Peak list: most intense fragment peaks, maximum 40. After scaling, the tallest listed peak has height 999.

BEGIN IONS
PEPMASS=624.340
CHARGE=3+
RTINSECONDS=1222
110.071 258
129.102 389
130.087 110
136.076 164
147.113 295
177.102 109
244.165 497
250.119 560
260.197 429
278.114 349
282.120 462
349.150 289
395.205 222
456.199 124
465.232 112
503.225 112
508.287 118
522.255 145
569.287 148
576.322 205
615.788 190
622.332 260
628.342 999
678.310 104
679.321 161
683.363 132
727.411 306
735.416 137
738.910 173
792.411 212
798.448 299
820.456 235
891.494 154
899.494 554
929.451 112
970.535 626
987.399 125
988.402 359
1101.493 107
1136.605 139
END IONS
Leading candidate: SGHIINIGSTAGKEVYPK - 99%
Monoisotopic mass: 1869.9949 Da
Intensity explained: 38%
Cleavages seen: 11 of 17
Protein match: Serine 3-dehydrogenase (Celly_1136, F0RFL6)
Position in protein: 132-149
Peaks accounted for: 147.113 [y_1] | 244.165 [y_2] | 820.456 [y_7] | 891.494 [y_8] | 1136.605 [y_11] | 738.910 [y_14 2+] | 576.322 [y_16 3+] | 282.120 [b_3] | 395.205 [b_4] | 508.287 [b_5] | 622.332 [b_6] | 735.416 [b_7] | 683.363 [b_14 2+] | 129.102 [y_1-H2O] | 130.087 [y_1-NH3] | 110.071 [Imm-H] | 136.076 [Imm-Y]
Probable second peptide in the scan: NYATAVPIQDR, charge 2, m/z 624.33; its peaks: 278.114 [b_2] | 349.150 [b_3] | 628.342 [y_5] | 727.411 [y_6] | 798.448 [y_7] | 899.494 [y_8] | 970.535 [y_9]

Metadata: The study's record names Cellulophaga lytica and Pseudosulfitobacter pseudonitzschiae. Sample conditions: material: cells from agar colonies; medium: RMAR agar (1.2% agar). Cleaved with trypsin. The spectra come from Orbitrap Exploris 480, and fragmentation was by HCD.